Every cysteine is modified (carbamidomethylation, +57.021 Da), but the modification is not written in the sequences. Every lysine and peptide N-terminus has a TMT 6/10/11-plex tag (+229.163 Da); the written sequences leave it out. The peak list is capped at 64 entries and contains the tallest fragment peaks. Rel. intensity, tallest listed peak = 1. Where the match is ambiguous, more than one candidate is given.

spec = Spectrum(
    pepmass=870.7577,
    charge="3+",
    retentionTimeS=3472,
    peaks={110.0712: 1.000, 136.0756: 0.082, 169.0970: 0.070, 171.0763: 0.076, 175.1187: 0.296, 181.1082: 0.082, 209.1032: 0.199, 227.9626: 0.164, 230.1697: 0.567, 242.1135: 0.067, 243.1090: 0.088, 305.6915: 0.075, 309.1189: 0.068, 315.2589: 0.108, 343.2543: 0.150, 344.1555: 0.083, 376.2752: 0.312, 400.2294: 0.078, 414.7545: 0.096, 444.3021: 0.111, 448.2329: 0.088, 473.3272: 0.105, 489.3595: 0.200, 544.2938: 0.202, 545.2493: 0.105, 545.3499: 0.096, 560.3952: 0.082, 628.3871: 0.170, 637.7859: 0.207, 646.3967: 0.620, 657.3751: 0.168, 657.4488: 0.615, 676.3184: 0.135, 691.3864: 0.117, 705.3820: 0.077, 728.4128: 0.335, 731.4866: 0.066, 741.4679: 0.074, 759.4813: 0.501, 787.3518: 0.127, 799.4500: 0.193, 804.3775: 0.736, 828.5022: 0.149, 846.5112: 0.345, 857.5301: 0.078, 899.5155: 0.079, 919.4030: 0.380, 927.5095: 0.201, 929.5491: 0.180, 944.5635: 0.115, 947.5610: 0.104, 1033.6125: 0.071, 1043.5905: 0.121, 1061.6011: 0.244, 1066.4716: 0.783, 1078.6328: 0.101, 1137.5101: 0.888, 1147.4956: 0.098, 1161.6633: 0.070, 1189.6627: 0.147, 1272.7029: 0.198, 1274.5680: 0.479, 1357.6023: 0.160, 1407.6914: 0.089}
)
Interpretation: LTTTLSTNQM(+15.99)HAFDQNNCLR
Probability correct: 99%
Other possibilities: none found
PTMs: oxidation on M10; Theoretical neutral mass: 2609.2529 Da; Mass error: -0.6 ppm; Bond coverage: 17 of 19; Source protein: DNA topoisomerase 2 (Top2, P15348); Location: 973-992; Protein's organism: Drosophila melanogaster; Neutral mass: 2609.251 Da
Annotated peaks:
175.1187	y1
448.2329	y3
676.3184	y5
804.3775	y6
919.4030	y7
1066.4716	y8
1137.5101	y9
1274.5680	y10
637.7859	y10²⁺
343.2543	b1
444.3021	b2
545.3499	b3
646.3967	b4
759.4813	b5
846.5112	b6
947.5610	b7
1061.6011	b8
1189.6627	b9
545.2493	y4-NH3
787.3518	y6-NH3
1357.6023	y11-CH4SO
628.3871	b4-H2O
741.4679	b5-H2O
828.5022	b6-H2O
929.5491	b7-H2O
1043.5905	b8-H2O
1272.7029	b10-CH4SO
315.2589	a1
731.4866	a5
1033.6125	a8
1161.6633	a9
181.1082	HA-CO internal
209.1032	HA internal
243.1090	NQ internal
344.1555	TNQ internal
110.0712	imm(H)
230.1697	whole tag

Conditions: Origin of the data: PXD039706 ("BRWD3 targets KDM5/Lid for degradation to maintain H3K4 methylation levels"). This one is from Drosophila melanogaster. Sample conditions: material: embryos; time: 18-24 h after egg laying; extract: anti-HA immunoprecipitation; mixed conditions: BRWD3-HA IP and Oregon-R control IP, 3 replicates each. Proteolysis was carried out with trypsin. Tandem mass spectra were obtained on Orbitrap Fusion by means of HCD fragmentation.